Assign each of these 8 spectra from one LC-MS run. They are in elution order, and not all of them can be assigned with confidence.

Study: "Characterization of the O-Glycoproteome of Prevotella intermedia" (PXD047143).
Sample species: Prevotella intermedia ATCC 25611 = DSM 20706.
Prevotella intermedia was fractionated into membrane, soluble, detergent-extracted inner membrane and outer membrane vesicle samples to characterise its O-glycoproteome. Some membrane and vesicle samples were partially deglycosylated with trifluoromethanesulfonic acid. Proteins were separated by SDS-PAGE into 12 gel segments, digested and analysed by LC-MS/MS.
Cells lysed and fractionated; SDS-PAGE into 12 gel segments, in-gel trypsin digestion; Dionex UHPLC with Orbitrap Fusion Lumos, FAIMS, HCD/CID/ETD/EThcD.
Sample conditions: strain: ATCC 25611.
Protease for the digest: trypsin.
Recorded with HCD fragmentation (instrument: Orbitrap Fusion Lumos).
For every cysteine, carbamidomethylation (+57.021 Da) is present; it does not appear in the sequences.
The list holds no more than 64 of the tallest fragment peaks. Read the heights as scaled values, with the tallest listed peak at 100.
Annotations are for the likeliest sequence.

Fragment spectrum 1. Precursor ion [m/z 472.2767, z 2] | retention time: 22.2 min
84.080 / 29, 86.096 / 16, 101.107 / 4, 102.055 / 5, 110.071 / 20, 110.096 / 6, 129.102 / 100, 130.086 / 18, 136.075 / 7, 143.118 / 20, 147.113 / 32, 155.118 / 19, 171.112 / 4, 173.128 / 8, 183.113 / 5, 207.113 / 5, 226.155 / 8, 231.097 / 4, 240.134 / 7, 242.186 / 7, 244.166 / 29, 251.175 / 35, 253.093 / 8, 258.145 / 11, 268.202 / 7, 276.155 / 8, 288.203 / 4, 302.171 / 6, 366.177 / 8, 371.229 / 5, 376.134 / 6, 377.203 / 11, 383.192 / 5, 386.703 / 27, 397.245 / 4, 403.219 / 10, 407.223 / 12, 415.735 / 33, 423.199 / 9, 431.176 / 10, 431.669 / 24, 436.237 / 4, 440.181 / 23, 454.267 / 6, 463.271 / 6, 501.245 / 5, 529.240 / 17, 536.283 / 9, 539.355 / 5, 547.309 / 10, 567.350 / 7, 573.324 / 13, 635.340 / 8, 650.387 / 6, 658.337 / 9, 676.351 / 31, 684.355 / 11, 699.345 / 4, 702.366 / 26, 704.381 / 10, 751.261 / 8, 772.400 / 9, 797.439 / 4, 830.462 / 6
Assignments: no ion series assigned
Best candidate: no confident match

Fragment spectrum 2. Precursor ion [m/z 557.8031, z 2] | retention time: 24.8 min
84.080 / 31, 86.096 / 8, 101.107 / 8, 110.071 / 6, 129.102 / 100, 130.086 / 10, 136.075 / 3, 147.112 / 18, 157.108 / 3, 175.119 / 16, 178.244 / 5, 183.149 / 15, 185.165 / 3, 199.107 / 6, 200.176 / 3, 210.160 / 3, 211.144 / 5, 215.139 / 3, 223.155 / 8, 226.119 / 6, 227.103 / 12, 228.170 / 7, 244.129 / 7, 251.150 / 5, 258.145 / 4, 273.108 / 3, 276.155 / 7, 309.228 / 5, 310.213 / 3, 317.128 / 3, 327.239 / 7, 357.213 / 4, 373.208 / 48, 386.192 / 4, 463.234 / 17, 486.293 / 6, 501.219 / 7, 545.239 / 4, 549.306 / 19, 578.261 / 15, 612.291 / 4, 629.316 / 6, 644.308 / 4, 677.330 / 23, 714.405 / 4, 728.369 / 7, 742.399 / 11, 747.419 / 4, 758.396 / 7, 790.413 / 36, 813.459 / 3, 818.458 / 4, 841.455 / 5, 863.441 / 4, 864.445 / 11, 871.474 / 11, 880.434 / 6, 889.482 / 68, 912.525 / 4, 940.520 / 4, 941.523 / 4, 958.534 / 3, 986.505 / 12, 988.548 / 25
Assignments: 147.112 -> y1, 276.155 -> y2, 373.208 -> y3, 486.293 -> y4, 758.396 -> y6, 871.474 -> y7, 986.505 -> y8, 244.129 -> b2, 357.213 -> b3, 629.316 -> b5, 742.399 -> b6, 129.102 -> y1-H2O, 130.086 -> y1-NH3, 258.145 -> y2-H2O, 226.119 -> b2-H2O, 227.103 -> b2-NH3, 612.291 -> b5-NH3, 101.107 -> a1, 714.405 -> a6, 386.192 -> internal-IE[Methyl]E, 501.219 -> internal-DIE[Methyl]E, 84.080 -> K-NH3 immonium, 86.096 -> L/I immonium
Best candidate: KDIE[Methyl]EIPEK
Match probability: 50%
Next best: KDIEE[Methyl]IPEK 40%
The fragments leave the site open.

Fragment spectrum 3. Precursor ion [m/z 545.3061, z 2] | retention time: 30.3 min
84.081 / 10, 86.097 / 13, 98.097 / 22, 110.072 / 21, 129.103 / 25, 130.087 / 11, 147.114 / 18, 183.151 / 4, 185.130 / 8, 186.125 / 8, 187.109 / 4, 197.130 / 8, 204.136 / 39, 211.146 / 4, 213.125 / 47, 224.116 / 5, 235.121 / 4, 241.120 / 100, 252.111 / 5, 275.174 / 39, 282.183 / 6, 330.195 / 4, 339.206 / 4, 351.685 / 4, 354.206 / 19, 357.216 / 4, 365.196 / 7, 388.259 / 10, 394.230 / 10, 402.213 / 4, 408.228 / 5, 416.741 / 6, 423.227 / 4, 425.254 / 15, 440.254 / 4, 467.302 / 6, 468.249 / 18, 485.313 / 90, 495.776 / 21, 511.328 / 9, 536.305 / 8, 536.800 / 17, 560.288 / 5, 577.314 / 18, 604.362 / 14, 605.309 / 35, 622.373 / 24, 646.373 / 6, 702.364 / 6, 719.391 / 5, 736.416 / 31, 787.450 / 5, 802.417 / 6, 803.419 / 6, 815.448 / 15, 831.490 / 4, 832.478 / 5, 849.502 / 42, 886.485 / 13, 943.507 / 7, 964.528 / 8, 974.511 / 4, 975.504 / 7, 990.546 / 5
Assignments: 147.114 -> y1, 204.136 -> y2, 275.174 -> y3, 388.259 -> y4, 485.313 -> y5, 622.373 -> y6, 736.416 -> y7, 849.502 -> y8, 425.254 -> y8^2, 964.528 -> y9, 241.120 -> b2, 354.206 -> b3, 468.249 -> b4, 605.309 -> b5, 702.364 -> b6, 351.685 -> b6^2, 815.448 -> b7, 408.228 -> b7^2, 886.485 -> b8, 943.507 -> b9, 129.103 -> y1-H2O, 130.087 -> y1-NH3, 186.125 -> y2-H2O, 187.109 -> y2-NH3, 719.391 -> y7-NH3, 832.478 -> y8-NH3, 416.741 -> y8-NH3^2, 98.097 -> a1, 213.125 -> a2, 440.254 -> a4, 577.314 -> a5, 787.450 -> a7, 536.305 -> p-H2O^2, 536.800 -> p-NH3^2, 183.151 -> internal-PL-CO, 185.130 -> internal-LA, 211.146 -> internal-PL, 224.116 -> internal-NH-CO, 235.121 -> internal-HP, 252.111 -> internal-NH, 282.183 -> internal-PLA, 339.206 -> internal-PLAG, 365.196 -> internal-LNH, 84.081 -> K-NH3 immonium, 86.097 -> L/I immonium, 110.072 -> H immonium
Best candidate: [Delta:H(2)C(2)]-VDLNHPLAGK
Match probability: 75%

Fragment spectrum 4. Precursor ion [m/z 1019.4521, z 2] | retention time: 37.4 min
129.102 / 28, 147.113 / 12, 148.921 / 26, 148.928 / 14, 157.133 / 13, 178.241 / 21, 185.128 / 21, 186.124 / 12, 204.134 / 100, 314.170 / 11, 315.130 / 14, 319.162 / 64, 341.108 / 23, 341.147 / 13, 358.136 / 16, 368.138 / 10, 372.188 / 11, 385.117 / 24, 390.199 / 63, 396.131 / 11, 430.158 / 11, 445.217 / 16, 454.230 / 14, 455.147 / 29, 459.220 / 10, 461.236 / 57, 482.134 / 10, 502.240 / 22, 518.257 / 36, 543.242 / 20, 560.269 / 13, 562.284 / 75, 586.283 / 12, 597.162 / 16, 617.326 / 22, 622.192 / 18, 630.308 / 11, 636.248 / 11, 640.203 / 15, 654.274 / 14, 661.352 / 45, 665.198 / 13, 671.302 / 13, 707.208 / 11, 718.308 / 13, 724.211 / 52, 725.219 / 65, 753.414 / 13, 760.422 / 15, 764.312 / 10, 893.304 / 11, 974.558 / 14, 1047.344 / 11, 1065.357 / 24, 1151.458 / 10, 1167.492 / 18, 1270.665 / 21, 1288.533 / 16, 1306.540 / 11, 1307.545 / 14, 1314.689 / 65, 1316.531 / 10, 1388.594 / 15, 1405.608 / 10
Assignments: 147.113 -> y1, 204.134 -> y2, 319.162 -> y3, 390.199 -> y4, 461.236 -> y5, 562.284 -> y6, 661.352 -> y7, 760.422 -> y8, 974.558 -> y10, 1314.689 -> y14, 185.128 -> b2, 314.170 -> b3, 724.211 -> b6, 129.102 -> y1-H2O, 186.124 -> y2-H2O, 372.188 -> y4-H2O, 157.133 -> a2, 315.130 -> internal-AEN, 341.147 -> internal-PAGD, 454.230 -> internal-PAGDL
Best candidate: LAENDQPAGDLTVVTAADGK plus an iron(III) ion in place of three protons (+52.911 Da), site not determined
Match probability: 90%

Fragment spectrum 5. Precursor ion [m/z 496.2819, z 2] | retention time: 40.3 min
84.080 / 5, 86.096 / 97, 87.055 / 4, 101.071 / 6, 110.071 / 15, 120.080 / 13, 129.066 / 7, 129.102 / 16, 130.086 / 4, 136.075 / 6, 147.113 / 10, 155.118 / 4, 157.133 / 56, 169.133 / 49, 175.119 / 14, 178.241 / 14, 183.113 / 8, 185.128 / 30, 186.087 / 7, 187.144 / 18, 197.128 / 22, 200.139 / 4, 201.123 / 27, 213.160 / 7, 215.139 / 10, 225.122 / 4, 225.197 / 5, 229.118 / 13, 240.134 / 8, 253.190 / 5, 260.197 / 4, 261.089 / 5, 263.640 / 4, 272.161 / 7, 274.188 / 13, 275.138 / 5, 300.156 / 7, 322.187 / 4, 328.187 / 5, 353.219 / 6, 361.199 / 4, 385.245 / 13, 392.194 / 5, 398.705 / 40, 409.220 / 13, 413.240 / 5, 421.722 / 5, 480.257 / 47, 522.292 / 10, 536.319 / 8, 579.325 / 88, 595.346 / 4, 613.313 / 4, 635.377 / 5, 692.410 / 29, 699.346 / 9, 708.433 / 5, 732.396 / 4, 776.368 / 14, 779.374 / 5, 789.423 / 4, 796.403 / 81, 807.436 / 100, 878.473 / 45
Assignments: 175.119 -> y1, 322.187 -> y2, 409.220 -> y3, 480.257 -> y4, 579.325 -> y5, 692.410 -> y6, 807.436 -> y7, 878.473 -> y8, 185.128 -> b2, 300.156 -> b3, 413.240 -> b4, 392.194 -> y3-NH3, 789.423 -> y7-H2O, 157.133 -> a2, 272.161 -> a3, 385.245 -> a4, 201.123 -> internal-N[Deamidated]L-CO, 213.160 -> internal-LV, 229.118 -> internal-N[Deamidated]L, 328.187 -> internal-N[Deamidated]LV, 86.096 -> L/I immonium, 120.080 -> F immonium
Best candidate: LAN[Deamidated]LVASFR
Match probability: 99%
Modifications: deamidation on N3
Formula: C45H74N12O13
Explained intensity: 57%
Backbone bonds with an ion: 8 of 8
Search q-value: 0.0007

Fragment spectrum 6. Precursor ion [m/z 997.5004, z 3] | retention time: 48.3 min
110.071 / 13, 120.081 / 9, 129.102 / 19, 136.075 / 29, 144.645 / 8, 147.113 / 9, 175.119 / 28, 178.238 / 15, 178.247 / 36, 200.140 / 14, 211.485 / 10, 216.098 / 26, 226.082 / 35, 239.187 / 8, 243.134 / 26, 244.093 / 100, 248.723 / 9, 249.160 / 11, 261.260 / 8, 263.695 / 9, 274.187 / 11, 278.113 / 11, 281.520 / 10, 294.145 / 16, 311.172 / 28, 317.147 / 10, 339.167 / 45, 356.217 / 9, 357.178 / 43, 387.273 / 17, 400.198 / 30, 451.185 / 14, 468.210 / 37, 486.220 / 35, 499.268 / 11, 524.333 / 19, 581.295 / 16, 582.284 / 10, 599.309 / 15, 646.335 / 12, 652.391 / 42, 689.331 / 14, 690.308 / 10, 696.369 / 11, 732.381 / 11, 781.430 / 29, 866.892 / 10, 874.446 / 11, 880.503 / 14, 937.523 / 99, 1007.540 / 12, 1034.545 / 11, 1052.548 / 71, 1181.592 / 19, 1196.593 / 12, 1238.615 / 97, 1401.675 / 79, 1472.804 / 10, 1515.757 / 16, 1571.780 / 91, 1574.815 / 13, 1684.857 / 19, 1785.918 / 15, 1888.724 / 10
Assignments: 175.119 -> y1, 274.187 -> y2, 387.273 -> y3, 524.333 -> y4, 652.391 -> y6, 781.430 -> y7, 880.503 -> y8, 937.523 -> y9, 1052.548 -> y10, 1181.592 -> y11, 1238.615 -> y12, 1401.675 -> y13, 1571.780 -> y15, 1684.857 -> y16, 1785.918 -> y17, 244.093 -> b2, 357.178 -> b3, 486.220 -> b4, 599.309 -> b5, 1034.545 -> y10-H2O, 226.082 -> b2-H2O, 339.167 -> b3-H2O, 468.210 -> b4-H2O, 581.295 -> b5-H2O, 582.284 -> b5-NH3, 216.098 -> a2, 243.134 -> internal-IE, 278.113 -> internal-YN, 317.147 -> internal-TNT, 356.217 -> internal-IEI, 110.071 -> H immonium, 136.075 -> Y immonium
Best candidate: ENIEILYNTNTLGLYGEN[Deamidated]GVEGAHLVR selected as M+1
Match probability: 90%
Modifications: deamidation on N18
Formula: C131H205N35O45
Explained intensity: 72%
Backbone bonds with an ion: 19 of 26

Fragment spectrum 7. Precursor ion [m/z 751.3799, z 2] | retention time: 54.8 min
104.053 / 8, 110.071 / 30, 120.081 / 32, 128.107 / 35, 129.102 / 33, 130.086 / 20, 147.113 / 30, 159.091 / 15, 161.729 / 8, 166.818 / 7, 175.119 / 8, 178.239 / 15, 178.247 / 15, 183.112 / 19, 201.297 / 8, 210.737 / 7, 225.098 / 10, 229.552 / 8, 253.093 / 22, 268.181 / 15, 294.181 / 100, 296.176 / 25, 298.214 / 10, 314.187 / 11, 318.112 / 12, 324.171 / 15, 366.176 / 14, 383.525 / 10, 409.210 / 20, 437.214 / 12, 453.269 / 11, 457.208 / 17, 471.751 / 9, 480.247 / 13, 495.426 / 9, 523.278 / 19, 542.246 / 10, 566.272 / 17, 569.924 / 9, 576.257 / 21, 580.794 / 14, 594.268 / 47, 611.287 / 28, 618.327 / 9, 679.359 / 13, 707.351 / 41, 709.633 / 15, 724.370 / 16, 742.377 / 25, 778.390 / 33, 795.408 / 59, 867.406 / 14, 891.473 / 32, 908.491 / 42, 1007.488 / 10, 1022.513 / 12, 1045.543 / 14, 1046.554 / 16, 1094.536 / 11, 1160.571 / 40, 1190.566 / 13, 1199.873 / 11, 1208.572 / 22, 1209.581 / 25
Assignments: 147.113 -> y1, 294.181 -> y2, 409.210 -> y3, 480.247 -> y4, 611.287 -> y5, 724.370 -> y6, 795.408 -> y7, 908.491 -> y8, 1045.543 -> y9, 523.278 -> y9^2, 1160.571 -> y10, 580.794 -> y10^2, 457.208 -> b3, 594.268 -> b4, 707.351 -> b5, 778.390 -> b6, 891.473 -> b7, 1022.513 -> b8, 1208.572 -> b10, 129.102 -> y1-H2O, 130.086 -> y1-NH3, 324.171 -> b2-H2O, 576.257 -> b4-H2O, 1190.566 -> b10-H2O, 128.107 -> a1, 314.187 -> a2, 566.272 -> a4, 679.359 -> a5, 742.377 -> p-H2O^2, 225.098 -> internal-DH-CO, 253.093 -> internal-DH, 298.214 -> internal-LAI, 318.112 -> internal-MAD, 366.176 -> internal-DHL, 437.214 -> internal-DHLA, 104.053 -> M immonium, 110.071 -> H immonium, 120.081 -> F immonium, 159.091 -> W immonium, 1046.554 -> y9 iso1, 1209.581 -> b10 iso1
Best candidate: [Acetyl]-LWDHLAIMADFK
Match probability: 85%
Modifications: acetylation on the N-terminus
Formula: C71H104N16O18S
Explained intensity: 79%
Backbone bonds with an ion: 10 of 11
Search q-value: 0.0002

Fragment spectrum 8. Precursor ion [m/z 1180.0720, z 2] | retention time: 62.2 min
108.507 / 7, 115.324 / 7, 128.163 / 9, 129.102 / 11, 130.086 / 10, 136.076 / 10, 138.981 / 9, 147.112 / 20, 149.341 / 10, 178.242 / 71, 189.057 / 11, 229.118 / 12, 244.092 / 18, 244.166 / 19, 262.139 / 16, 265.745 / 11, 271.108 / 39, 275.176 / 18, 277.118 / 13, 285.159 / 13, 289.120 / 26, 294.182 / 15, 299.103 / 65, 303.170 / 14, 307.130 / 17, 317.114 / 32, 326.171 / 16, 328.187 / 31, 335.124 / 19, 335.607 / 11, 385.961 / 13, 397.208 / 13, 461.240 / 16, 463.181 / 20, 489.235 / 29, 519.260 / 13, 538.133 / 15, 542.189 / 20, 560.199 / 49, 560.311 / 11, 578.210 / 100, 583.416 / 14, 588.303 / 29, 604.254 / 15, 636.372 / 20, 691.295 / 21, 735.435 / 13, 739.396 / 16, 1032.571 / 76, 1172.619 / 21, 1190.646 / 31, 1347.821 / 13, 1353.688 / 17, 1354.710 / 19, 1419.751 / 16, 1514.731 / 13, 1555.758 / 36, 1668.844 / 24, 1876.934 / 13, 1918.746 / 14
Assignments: 147.112 -> y1, 294.182 -> y2, 636.372 -> y6, 735.435 -> y7, 1032.571 -> y10, 1190.646 -> y12, 1353.688 -> y13, 1555.758 -> y15, 1668.844 -> y16, 335.124 -> b2, 463.181 -> b3, 578.210 -> b4, 691.295 -> b5, 129.102 -> y1-H2O, 130.086 -> y1-NH3, 1172.619 -> y12-H2O, 317.114 -> b2-H2O, 560.199 -> b4-H2O, 307.130 -> a2, 229.118 -> internal-DI, 244.092 -> internal-QD, 397.208 -> internal-PAEV, 136.076 -> Y immonium
Best candidate: [Acetyl]-EYQDILSDYGTPAEVSAALFK
Match probability: 85%
Modifications: acetylation on the N-terminus
Formula: C107H159N23O37
Explained intensity: 47%
Backbone bonds with an ion: 12 of 20
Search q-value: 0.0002